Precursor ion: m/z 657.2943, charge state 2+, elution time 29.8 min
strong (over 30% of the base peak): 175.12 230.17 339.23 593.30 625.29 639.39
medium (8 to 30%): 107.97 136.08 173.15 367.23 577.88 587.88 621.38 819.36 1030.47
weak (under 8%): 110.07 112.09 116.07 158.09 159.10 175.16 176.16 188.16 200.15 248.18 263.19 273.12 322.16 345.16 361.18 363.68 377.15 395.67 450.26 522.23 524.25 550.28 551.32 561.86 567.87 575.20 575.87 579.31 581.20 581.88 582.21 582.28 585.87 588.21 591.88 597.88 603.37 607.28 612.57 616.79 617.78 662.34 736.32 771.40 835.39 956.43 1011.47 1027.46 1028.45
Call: (tmt)-HM(ox)EM(ox)YADR
Match confidence: fairly high
Elemental formula: C51[13C]4H85N14[15N]O18S2
Intensity explained: 36%
Cleavages seen: 4 of 7
Protein match: Acetyl-CoA carboxylase 1 (Acaca, Q5SWU9)
Location: 2103-2110
Taxon: Mus musculus
Neutral mass: 1312.574 Da
Order not shown by the fragments: M2-M4, A6-D7
Fragment assignments: {"175.12": "y1", "361.18": "y3", "524.25": "y4", "367.23": "b1", "395.67": "b4 2+", "158.09": "y1-NH3", "273.12": "y2-NH3", "607.28": "y5-CH4SO", "736.32": "y6-CH4SO", "450.26": "b2-CH4SO", "579.31": "b3-CH4SO", "625.29": "b3-H2O", "339.23": "a1", "110.07": "imm H", "112.09": "imm R-NH3", "136.08": "imm Y", "230.17": "intact tag"}

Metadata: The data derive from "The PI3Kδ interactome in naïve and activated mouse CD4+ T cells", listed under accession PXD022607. This sample is of Mus musculus origin. Sample conditions: material: CD4+ T cell blasts; extract: streptavidin affinity purification; mixed: p110δ-AviTag vs control pull-down, unstimulated vs TCR-stimulated. The protease here was trypsin. Acquisition: HCD on Q Exactive Plus.